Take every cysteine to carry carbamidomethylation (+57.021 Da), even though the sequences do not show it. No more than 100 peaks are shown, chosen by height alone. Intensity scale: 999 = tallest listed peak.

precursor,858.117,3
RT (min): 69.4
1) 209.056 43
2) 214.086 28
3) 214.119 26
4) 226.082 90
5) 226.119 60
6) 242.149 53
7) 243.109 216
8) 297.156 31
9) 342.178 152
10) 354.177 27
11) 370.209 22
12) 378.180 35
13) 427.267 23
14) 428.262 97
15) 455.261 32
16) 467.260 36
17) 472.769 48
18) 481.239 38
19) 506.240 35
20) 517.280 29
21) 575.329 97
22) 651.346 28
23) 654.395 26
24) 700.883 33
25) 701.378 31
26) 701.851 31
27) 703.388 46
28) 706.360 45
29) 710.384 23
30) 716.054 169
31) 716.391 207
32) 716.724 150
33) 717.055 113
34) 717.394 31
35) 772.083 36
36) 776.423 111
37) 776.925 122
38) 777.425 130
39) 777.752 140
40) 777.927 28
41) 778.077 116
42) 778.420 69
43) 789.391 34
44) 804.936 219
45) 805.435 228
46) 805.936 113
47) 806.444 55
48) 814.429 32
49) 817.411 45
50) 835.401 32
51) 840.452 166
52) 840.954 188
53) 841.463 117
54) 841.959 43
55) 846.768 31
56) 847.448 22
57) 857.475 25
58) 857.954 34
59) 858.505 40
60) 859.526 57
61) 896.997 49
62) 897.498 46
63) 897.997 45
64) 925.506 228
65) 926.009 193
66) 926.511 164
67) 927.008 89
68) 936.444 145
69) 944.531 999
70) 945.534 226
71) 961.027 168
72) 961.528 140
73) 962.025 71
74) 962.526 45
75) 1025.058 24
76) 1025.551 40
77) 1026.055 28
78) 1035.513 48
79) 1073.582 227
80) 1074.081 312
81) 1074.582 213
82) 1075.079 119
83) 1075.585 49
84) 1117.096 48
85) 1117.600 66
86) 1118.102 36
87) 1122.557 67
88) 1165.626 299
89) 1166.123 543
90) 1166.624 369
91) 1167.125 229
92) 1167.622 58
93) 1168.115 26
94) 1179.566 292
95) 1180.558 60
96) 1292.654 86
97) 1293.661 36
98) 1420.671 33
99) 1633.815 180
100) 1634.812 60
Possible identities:
  NQPSPQAGLAGPGPAGYGAARPTIPAR, almost certain, 99%
Calculated mass: 2571.3306 Da; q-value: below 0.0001; Species: Mus musculus; Measured neutral mass: 2571.329 Da; Stretches of unproven order: N1-Q2, P12-R21, P22-R27
Labelled peaks:
226.08 → b2-NH3
226.12 → internal-AGP
242.15 → internal-AGL
243.11 → b2
297.16 → internal-PQA
354.18 → internal-PQAG
370.21 → internal-QAGL
467.26 → internal-PQAGL
481.24 → internal-PSPQA
506.24 → b5-H2O
654.40 → y6
776.42 → y16++
776.93 → y16++ isotope
777.43 → y16++ 2nd isotope
777.93 → y16++ 3rd isotope
804.94 → y17++
805.44 → y17++ isotope
805.94 → y17++ 2nd isotope
806.44 → y17++ 3rd isotope
840.45 → y18++
840.95 → y18++ isotope
841.46 → y18++ 2nd isotope
841.96 → y18++ 3rd isotope
897.00 → y19++
897.50 → y19++ isotope
898.00 → y19++ 2nd isotope
925.51 → y20++
926.01 → y20++ isotope
926.51 → y20++ 2nd isotope
927.01 → y20++ 3rd isotope
961.03 → y21++
961.53 → y21++ isotope
962.03 → y21++ 2nd isotope
962.53 → y21++ 3rd isotope
1025.06 → y22++
1025.55 → y22++ isotope
1026.06 → y22++ 2nd isotope
1073.58 → y23++
1074.08 → y23++ isotope
1074.58 → y23++ 2nd isotope
1075.08 → y23++ 3rd isotope
1117.10 → y24++
1117.60 → y24++ isotope
1118.10 → y24++ 2nd isotope
1165.63 → y25++
1166.12 → y25++ isotope
1166.62 → y25++ 2nd isotope
1167.13 → y25++ 3rd isotope

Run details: Sample origin: Mus musculus. Experimental condition: material: retina; genotype: wild type; health: healthy; time: postnatal day 38; setting: dark rearing to postnatal day 28, then cyclic light rearing for 9 days; sex: female. Proteins were digested with trypsin. MS/MS on Q Exactive, fragmentation by HCD.